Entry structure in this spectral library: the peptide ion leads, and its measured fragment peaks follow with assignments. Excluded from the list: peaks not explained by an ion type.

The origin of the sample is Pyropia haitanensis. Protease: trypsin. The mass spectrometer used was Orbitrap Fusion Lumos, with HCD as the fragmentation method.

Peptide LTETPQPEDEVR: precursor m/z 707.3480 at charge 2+
(175.120,60) (y1),
(187.142,83) (a2),
(197.128,95) (b2-H2O),
(215.139,126) (b2),
(226.119,139) (PQ internal),
(231.098,78) (TE internal),
(274.190,65) (y2),
(326.172,91) (b3-H2O),
(403.226,73) (y3),
(485.239,52) (y8^2),
(535.759,61) (y9^2),
(744.357,520) (y6),
(969.470,999) (y8),
(1070.518,160) (y9),
(1199.570,147) (y10)
Estimated probability: 0.99

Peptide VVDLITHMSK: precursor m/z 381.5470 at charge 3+
(110.071,321) (imm(H)),
(129.102,282) (y1-H2O),
(147.113,145) (y1),
(171.149,999) (a2),
(352.201,469) (ITH internal),
(365.187,545) (y3),
(370.153,414) (THM internal),
(483.240,153) (ITHM internal),
(502.244,419) (y4),
(603.297,839) (y5),
(716.378,580) (y6),
(829.461,165) (y7),
(944.489,167) (y8)
Estimated probability: 0.99

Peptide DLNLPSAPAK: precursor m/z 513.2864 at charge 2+
(147.113,52) (y1),
(200.139,177) (y2-H2O),
(201.123,638) (a2),
(228.135,111) (y5-H2O^2),
(229.118,242) (b2),
(315.203,356) (y3),
(343.162,340) (b3),
(369.209,80) (y4-NH3),
(570.327,999) (y6),
(683.404,136) (y7),
(797.452,285) (y8)
Estimated probability: 0.99

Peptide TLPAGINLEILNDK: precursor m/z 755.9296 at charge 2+
(129.102,151) (y1-H2O),
(130.086,73) (y1-NH3),
(141.102,330) (PA-CO internal),
(147.113,150) (y1),
(169.097,389) (PA internal),
(187.144,999) (a2),
(215.138,184) (b2),
(226.119,481) (PAG internal),
(228.134,130) (IN internal),
(262.141,180) (y2),
(339.204,200) (LPAG internal),
(359.160,129) (y3-NH3),
(376.187,306) (y3),
(453.249,155) (PAGIN internal),
(471.250,84) (y4-H2O),
(472.248,100) (y4-NH3),
(489.271,305) (y4),
(566.334,163) (PAGINL internal),
(602.353,265) (y5),
(640.355,148) (y12-NH3^2),
(648.866,629) (y12^2),
(649.370,654) (b7-H2O),
(731.392,333) (y6),
(844.467,258) (y7),
(941.495,130) (y8-NH3),
(958.521,678) (y8),
(1071.604,111) (y9),
(1128.633,603) (y10),
(1199.671,360) (y11),
(1296.717,503) (y12)
Estimated probability: 0.99